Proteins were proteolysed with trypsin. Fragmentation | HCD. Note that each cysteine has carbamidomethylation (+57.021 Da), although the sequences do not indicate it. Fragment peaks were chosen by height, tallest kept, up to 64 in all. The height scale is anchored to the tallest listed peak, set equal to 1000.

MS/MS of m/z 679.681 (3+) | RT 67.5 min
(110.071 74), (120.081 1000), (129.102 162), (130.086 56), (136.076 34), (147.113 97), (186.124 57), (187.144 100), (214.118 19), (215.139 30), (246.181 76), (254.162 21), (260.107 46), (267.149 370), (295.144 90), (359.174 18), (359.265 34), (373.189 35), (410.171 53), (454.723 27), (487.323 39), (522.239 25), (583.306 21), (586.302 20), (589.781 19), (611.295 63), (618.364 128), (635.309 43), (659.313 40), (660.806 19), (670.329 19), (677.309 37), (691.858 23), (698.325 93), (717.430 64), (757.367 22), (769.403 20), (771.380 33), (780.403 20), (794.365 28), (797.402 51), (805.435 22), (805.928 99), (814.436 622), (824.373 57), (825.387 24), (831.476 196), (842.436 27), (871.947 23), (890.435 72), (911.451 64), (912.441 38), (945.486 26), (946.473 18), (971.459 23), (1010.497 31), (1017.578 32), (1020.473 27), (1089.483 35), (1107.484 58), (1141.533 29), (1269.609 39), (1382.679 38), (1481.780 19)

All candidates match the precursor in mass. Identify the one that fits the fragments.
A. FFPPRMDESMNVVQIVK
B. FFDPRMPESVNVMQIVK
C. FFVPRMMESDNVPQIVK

The answer is B. Totals of matched b and y ions: 10 for A, 16 for B and 7 for C.

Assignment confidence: 99%
Labelled peaks:
120.081,imm. F
129.102,y1-H2O
130.086,y1-NH3
147.113,y1
186.124,VN-CO internal
214.118,VN internal
246.181,y2
254.162,PR internal
260.107,MQ internal
267.149,a2
295.144,b2
359.174,VMQ internal
359.265,y3
373.189,MQI internal
410.171,b3
487.323,y4
611.295,PRMPE internal
618.364,y5
660.806,b11 2+
698.325,PRMPES internal
717.430,y6
794.365,b6
805.435,y14-H2O 2+
805.928,y14-NH3 2+
814.436,y14 2+
831.476,y7
871.947,y15 2+
945.486,y16 2+
1017.578,y9
1089.483,b9-H2O
1107.484,b9